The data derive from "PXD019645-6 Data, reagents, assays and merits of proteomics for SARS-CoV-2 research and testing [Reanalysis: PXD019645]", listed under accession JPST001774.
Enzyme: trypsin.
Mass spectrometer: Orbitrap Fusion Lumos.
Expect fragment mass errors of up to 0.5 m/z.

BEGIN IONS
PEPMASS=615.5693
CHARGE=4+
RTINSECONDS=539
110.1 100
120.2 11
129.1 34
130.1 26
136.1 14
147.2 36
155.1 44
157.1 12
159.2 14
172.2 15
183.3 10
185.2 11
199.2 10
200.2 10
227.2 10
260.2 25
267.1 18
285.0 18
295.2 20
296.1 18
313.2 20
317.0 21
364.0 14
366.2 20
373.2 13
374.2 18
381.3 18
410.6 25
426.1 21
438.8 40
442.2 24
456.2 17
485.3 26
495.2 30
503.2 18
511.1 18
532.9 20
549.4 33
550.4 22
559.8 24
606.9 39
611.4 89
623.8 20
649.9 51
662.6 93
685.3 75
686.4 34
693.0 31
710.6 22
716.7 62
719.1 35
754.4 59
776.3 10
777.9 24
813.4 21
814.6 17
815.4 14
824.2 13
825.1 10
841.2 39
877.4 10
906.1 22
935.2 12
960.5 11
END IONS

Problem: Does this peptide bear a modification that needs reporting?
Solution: Modifications to report: none.

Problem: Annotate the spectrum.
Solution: 110.1: immonium H | 120.2: immonium F | 129.1: y1-H2O | 147.2: y1 | 200.2: b2 | 260.2: y2 | 313.2: b3 | 366.2: b4-H2O | 373.2: y3 | 442.2: y11³⁺ | 485.3: a5 | 559.8: b10-H2O²⁺ | 611.4: precursor-H2O⁴⁺ | 649.9: y16³⁺ | 662.6: y11²⁺ | 685.3: y6 | 686.4: y6+i | 693.0: y17³⁺ | 716.7: y18³⁺ | 719.1: y12²⁺ | 754.4: y19³⁺ | 777.9: y20³⁺ | 813.4: y7 | 824.2: b14²⁺ | 841.2: y14²⁺ | 877.4: b8-NH3 | 960.5: y8

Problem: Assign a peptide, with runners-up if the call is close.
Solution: QALAEHEDELPEHFKPSQLIK
Confidence: 0.99

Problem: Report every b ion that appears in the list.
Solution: b2, b3 and b14.